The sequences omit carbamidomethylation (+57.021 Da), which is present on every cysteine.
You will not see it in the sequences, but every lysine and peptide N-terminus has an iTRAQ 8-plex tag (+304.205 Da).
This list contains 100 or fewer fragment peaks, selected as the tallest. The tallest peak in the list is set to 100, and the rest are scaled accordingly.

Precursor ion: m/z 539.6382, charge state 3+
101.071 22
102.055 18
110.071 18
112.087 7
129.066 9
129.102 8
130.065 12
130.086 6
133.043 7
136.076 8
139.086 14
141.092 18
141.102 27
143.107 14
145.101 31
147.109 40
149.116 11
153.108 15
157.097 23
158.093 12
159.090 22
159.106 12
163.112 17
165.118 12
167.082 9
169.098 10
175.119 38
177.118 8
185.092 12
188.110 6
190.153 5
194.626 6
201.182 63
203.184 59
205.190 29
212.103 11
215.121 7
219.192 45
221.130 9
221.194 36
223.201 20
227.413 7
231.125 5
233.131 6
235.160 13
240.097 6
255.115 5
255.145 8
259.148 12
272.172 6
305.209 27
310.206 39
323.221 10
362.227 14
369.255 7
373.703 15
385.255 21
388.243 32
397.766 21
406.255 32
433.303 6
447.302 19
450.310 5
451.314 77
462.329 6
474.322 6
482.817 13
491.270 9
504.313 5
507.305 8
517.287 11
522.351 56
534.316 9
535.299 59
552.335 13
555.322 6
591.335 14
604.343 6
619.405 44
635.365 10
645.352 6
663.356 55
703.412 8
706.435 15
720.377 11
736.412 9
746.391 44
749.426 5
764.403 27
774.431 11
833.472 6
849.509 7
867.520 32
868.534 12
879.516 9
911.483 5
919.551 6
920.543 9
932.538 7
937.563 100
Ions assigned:
451.314  y(1)
522.351  y(2)
619.405  y(3)
310.206  y(3) 2+
706.435  y(4)
406.255  b(1)
535.299  b(2)
663.356  b(3)
764.403  b(4)
433.303  y(1)-H2O
517.287  b(2)-H2O
645.352  b(3)-H2O
746.391  b(4)-H2O
507.305  a(2)
635.365  a(3)
736.412  a(4)
101.071  imm(Q)
102.055  imm(E)
305.209  intact tag
Interpretation: TEQTFSPAK (99%)
Modifications: only the fixed ones; Monoisotopic mass: 1615.9031 Da; Explained intensity: 31%; Residues the ladder does not order: none

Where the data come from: Material from Capra hircus was analysed. Conditions of this sample: strain: Anhui white goat; material: ovary; itraq mix: prepubertal and pubertal ovaries. Peptides were produced with trypsin as the protease. The instrument was Q Exactive HF.